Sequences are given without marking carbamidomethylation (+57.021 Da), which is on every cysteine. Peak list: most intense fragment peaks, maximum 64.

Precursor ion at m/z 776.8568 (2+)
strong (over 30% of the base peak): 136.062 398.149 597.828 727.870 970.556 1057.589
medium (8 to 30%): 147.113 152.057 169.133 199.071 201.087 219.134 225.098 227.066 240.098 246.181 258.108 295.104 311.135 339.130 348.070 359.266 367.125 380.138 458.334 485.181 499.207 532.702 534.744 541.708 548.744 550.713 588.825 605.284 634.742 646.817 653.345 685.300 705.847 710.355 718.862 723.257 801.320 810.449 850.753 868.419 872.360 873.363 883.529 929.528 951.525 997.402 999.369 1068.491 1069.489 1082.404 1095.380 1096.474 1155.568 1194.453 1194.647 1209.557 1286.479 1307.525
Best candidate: MEHSSLS(ph)QDVLVK
Posterior probability: 99%
Close rivals: none
Chemical formula: C62H106N17O25PS | Calculated monoisotopic mass: 1551.7004 Da | Precursor error: -0.9 ppm | Explained intensity: 53% | Measured neutral mass: 1551.699 Da | Order taken from the database: M1-E2, S5-L6, S7-D9
Fragment ions:
| m/z | ion |
|---|---|
| 727.87 | precursor-H3PO4++ |
| 597.83 | y11-H3PO4++ |
| 1057.59 | y10-H3PO4 |
| 398.15 | b3 |
| 970.56 | y9-H3PO4 |
| 646.82 | y11++ |
| 147.11 | y1 |
| 246.18 | y2 |
| 1096.47 | b10-H3PO4 |
| 1209.56 | b11-H3PO4 |
| 359.27 | y3 |
| 1194.45 | b10 |
| 458.33 | y4 |
| 883.53 | y8-H3PO4 |
| 499.21 | b9-H3PO4++ |
| 485.18 | b4 |
| 1155.57 | y10 |
| 548.74 | b10-H3PO4++ |
| 1307.53 | b11 |
| 225.10 | internal-HS |
| 868.42 | y7 |
| 1095.38 | b9 |
| 997.40 | b9-H3PO4 |
| 605.28 | b11-H3PO4++ |
| 685.30 | b6 |
| 1194.65 | y11-H3PO4 |
| 380.14 | b3-H2O |

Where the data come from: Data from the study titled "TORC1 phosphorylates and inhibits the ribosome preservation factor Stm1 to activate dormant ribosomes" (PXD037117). Organisms in this study: Saccharomyces cerevisiae and Homo sapiens. Sample details: extract: phosphopeptides (Fe(III)-IMAC enrichment). What were the spectra measured on? Orbitrap Fusion Lumos.